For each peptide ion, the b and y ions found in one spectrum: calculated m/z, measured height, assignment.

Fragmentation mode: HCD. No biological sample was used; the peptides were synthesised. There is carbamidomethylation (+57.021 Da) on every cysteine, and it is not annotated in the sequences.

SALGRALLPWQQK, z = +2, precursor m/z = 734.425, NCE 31
147.11 : 10 "y1"; 159.08 : 2 "b2";
272.16 : 1 "b3"; 275.17 : 16 "y2";
391.75 : 1 "b8²⁺"; 403.23 : 7 "y3";
440.27 : 6 "b9²⁺"; 485.28 : 4 "b5";
533.31 : 1 "b10²⁺"; 556.32 : 3 "b6";
589.31 : 4 "y4"; 597.34 : 3 "b11²⁺";
598.85 : 1 "y10²⁺"; 655.39 : 3 "y11²⁺";
661.37 : 2 "b12²⁺"; 686.36 : 55 "y5";
782.49 : 100 "b8"; 799.45 : 6 "y6";
879.54 : 2 "b9"; 912.53 : 1 "y7";
983.57 : 2 "y8"; 1065.62 : 21 "b10";
1193.68 : 24 "b11"; 1196.69 : 2 "y10";
1321.74 : 6 "b12"

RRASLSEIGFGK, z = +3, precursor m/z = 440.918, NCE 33
147.11 : 25 "y1"; 157.11 : 1 "b2²⁺";
204.13 : 32 "y2"; 236.14 : 3 "b4²⁺";
292.68 : 1 "b5²⁺"; 336.20 : 5 "b6²⁺";
351.20 : 6 "y3"; 400.72 : 75 "b7²⁺";
408.22 : 11 "y4"; 457.26 : 12 "b8²⁺";
485.78 : 100 "b9²⁺"; 521.31 : 5 "y5";
559.31 : 17 "b10²⁺"; 584.36 : 1 "b5";
587.82 : 19 "b11²⁺"; 650.35 : 2 "y6";
671.39 : 1 "b6"; 737.38 : 3 "y7";
800.44 : 6 "b7"; 970.54 : 9 "b9"

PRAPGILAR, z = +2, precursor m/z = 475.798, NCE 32
175.12 : 100 "y1"; 254.16 : 29 "b2";
427.27 : 11 "y8²⁺"; 472.32 : 7 "y4";
479.27 : 7 "b5"; 592.36 : 29 "b6";
626.40 : 56 "y6"; 697.44 : 70 "y7";
776.48 : 18 "b8"

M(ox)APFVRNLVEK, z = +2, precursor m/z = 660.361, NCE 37
147.11 : 36 "y1"; 219.08 : 31 "b2";
276.16 : 28 "y2"; 316.13 : 2 "b3";
375.22 : 10 "y3"; 416.71 : 6 "b7²⁺";
463.20 : 2 "b4"; 473.25 : 3 "b8²⁺";
488.31 : 3 "y4"; 551.32 : 66 "y9²⁺";
586.84 : 4 "y10²⁺"; 602.35 : 3 "y5";
758.45 : 10 "y6"; 832.41 : 13 "b7";
857.52 : 10 "y7"; 945.50 : 17 "b8";
1004.59 : 14 "y8"; 1044.57 : 15 "b9";
1101.64 : 100 "y9"; 1172.68 : 8 "y10"

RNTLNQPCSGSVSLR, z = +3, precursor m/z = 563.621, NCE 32
175.12 : 19 "y1"; 243.15 : 8 "b4²⁺";
271.15 : 6 "b2"; 288.20 : 3 "y2";
300.17 : 14 "b5²⁺"; 364.20 : 14 "b6²⁺";
372.20 : 38 "b3"; 375.24 : 17 "y3";
412.72 : 5 "b7²⁺"; 433.21 : 5 "y8²⁺";
474.30 : 11 "y4"; 481.74 : 67 "y9²⁺";
485.28 : 57 "b4"; 492.74 : 2 "b8²⁺";
561.34 : 18 "y5"; 599.33 : 75 "b5";
618.36 : 50 "y6"; 701.33 : 3 "b13²⁺";
705.39 : 97 "y7"; 727.38 : 98 "b6";
865.42 : 51 "y8"; 962.47 : 100 "y9";
984.47 : 2 "b8"

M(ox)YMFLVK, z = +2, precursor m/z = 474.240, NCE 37
147.11 : 100 "y1"; 246.18 : 68 "y2";
311.11 : 29 "b2"; 359.27 : 22 "y3";
442.15 : 19 "b3"; 506.33 : 29 "y4";
589.21 : 2 "b4"; 637.37 : 30 "y5";
800.44 : 7 "y6"

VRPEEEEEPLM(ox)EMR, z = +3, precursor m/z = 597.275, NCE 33
175.12 : 27 "y1"; 256.18 : 36 "b2";
306.16 : 34 "y2"; 306.16 : 34 "b5²⁺";
348.16 : 5 "y5²⁺"; 370.68 : 7 "b6²⁺";
396.69 : 100 "y6²⁺"; 435.20 : 36 "y3";
435.20 : 36 "b7²⁺"; 499.72 : 5 "b8²⁺";
582.24 : 53 "y4"; 611.31 : 47 "b5";
695.32 : 36 "y5"; 740.36 : 70 "b6";
792.37 : 97 "y6"; 869.40 : 89 "b7";
921.42 : 11 "y7"; 998.44 : 71 "b8"